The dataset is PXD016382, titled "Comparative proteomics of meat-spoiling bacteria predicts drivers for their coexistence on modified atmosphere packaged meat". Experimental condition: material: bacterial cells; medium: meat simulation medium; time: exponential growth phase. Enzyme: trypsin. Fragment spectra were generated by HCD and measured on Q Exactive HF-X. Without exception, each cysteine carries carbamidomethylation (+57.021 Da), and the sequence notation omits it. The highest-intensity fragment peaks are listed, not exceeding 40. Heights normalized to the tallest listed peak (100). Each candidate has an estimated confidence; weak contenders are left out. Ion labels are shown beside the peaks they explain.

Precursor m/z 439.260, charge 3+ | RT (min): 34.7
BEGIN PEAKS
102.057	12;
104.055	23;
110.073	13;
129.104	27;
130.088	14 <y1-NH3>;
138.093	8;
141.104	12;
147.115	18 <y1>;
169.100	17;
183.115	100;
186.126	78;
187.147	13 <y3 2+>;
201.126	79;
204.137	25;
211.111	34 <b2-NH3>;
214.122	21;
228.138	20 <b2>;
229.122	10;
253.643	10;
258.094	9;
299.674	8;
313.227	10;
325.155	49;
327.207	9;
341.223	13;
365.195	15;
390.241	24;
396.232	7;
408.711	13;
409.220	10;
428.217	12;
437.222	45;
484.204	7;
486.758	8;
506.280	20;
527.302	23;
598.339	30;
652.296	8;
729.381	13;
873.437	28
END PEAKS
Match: INEVTKEEIIK - fairly confident
Modifications: none; Chemical formula: C58H102N14O20; Monoisotopic mass: 1314.7395 Da; Bond coverage: 3 of 10; Neutral mass: 1314.758 Da; Stretches of unproven order: I1-N2, E3-E8